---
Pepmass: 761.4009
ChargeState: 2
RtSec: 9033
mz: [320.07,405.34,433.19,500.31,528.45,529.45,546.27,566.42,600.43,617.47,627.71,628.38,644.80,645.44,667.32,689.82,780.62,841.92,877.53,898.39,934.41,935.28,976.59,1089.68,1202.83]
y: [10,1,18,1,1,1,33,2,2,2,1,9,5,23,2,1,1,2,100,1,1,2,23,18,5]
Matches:
- [Carbamidomethyl]-FDILVPITEFDR, about even
- FD[Carbamidomethyl]ILVPITEFDR, less likely
The fragments leave the site open.
Measured neutral mass: 1520.787 Da
Fragment ions under the best match: y4 at 566.42, y7 at 877.53, y8 at 976.59, y9 at 1089.68, y10 at 1202.83, b2 at 320.07, b3 at 433.19, b4 at 546.27, b5 at 645.44, b5-17 at 628.38, a5 at 617.47

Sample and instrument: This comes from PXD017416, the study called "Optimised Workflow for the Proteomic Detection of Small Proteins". The sample is from Bacillus subtilis subsp. subtilis str. 168. Sample details: strain: 168 trp+; material: cells; extract: trypsin digest; method: LTQ Orbitrap Elite, CID. Digest: trypsin. Dissociation method: CID. MS2 resolution: low (0.5 m/z tolerance).